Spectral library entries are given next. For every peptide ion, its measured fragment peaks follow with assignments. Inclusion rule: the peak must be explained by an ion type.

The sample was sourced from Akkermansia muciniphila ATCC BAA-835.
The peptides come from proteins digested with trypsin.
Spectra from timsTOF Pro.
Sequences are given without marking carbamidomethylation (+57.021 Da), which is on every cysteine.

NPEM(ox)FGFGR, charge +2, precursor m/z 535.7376
1. 323.14: 5 <b3-H2O>
2. 379.21: 6 <y3>
3. 436.23: 49 <y4>
4. 469.71: 28 <y8-H2O(2+)>
5. 471.16: 6 <b4-NH3>
6. 488.18: 9 <b4>
7. 503.74: 13 <parent-CH4SO(2+)>
8. 583.30: 51 <y5>
9. 675.24: 6 <b6-NH3>
10. 713.31: 4 <y6-NH3>
11. 730.33: 63 <y6>
12. 795.38: 19 <y7-CH4SO>
13. 841.37: 15 <y7-H2O>
14. 859.38: 22 <y7>
15. 892.43: 33 <y8-CH4SO>
16. 956.43: 100 <y8>
Conf.: 99%

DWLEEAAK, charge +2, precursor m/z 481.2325
1. 218.15: 2 <y2>
2. 243.13: 2 <internal LE>
3. 259.09: 2 <internal EE>
4. 274.12: 33 <a2>
5. 284.10: 4 <b2-H2O>
6. 289.19: 5 <y3>
7. 302.11: 13 <b2>
8. 312.12: 4 <internal EEA-H2O>
9. 330.13: 4 <internal EEA>
10. 400.22: 2 <y4-H2O>
11. 401.17: 3 <internal EEAA>
12. 415.21: 8 <y7-NH3(2+)>
13. 418.23: 6 <y4>
14. 443.21: 6 <internal LEEA>
15. 529.26: 3 <y5-H2O>
16. 544.24: 2 <b4>
17. 547.27: 36 <y5>
18. 642.34: 2 <y6-H2O>
19. 660.35: 100 <y6>
20. 797.36: 1 <b7-H2O>
21. 829.41: 6 <y7-NH3>
Conf.: 99%

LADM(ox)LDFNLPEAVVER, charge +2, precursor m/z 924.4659
1. 300.16: 3 <b3>
2. 304.16: 2 <y2>
3. 403.23: 9 <y3>
4. 447.19: 6 <b4>
5. 560.28: 1 <b5>
6. 573.33: 6 <y5>
7. 611.30: 1 <b6-CH4SO>
8. 675.30: 9 <b6>
9. 702.39: 2 <y6>
10. 774.89: 1 <y13(2+)>
11. 799.43: 29 <y7>
12. 804.36: 1 <b7-H2O>
13. 822.36: 5 <b7>
14. 892.47: 2 <parent-CH4SO(2+)>
15. 892.97: 2 <parent-CH4SO(2+) iso1>
16. 912.52: 6 <y8>
17. 918.40: 2 <b8-H2O>
18. 1026.56: 6 <y9>
19. 1032.47: 2 <b9-NH3>
20. 1049.49: 4 <b9>
21. 1288.64: 1 <y11>
22. 1289.64: 1 <y11 iso1>
23. 1663.79: 5 <y14>
24. 1847.92: 100 <parent>
Conf.: 99%